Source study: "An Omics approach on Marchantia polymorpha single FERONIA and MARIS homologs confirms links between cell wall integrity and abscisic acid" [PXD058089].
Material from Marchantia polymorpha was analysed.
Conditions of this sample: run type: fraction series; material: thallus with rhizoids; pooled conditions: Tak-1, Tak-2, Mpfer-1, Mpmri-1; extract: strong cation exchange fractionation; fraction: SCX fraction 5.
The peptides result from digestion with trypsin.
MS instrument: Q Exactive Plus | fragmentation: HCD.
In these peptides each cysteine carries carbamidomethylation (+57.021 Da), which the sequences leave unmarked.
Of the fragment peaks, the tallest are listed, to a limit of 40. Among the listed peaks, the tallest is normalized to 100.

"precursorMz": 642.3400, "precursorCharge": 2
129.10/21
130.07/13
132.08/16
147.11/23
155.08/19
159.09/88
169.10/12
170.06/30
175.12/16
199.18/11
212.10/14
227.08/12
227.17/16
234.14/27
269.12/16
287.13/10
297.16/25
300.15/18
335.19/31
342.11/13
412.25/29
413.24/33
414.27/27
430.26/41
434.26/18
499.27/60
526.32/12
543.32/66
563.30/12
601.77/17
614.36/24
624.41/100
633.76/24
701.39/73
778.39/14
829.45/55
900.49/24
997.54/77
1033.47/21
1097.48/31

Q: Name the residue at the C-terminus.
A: Arginine, R.

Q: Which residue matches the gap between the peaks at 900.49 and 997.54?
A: Delta = 97.05; match: proline (P) (residue mass 97.05).

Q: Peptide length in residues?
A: 13 amino acid residues.

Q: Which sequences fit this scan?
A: ATNPAQSAPGTIR
Match confidence: 99%

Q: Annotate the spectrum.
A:
175.12	y1
543.32	y5
614.36	y6
701.39	y7
829.45	y8
900.49	y9
997.54	y10
499.27	y10^2
287.13	b3
155.08	b2-H2O
269.12	b3-H2O
297.16	internal PAQ

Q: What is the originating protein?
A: nucleoside-diphosphate kinase (AXG93_2079s1230, A0A176VS26), residues 91 to 103; it is shared, with other genes numbering 1.

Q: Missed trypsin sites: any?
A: No missed sites.

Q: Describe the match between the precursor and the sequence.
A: Calculation gives m/z 642.3388, hence an error of +1.9 ppm.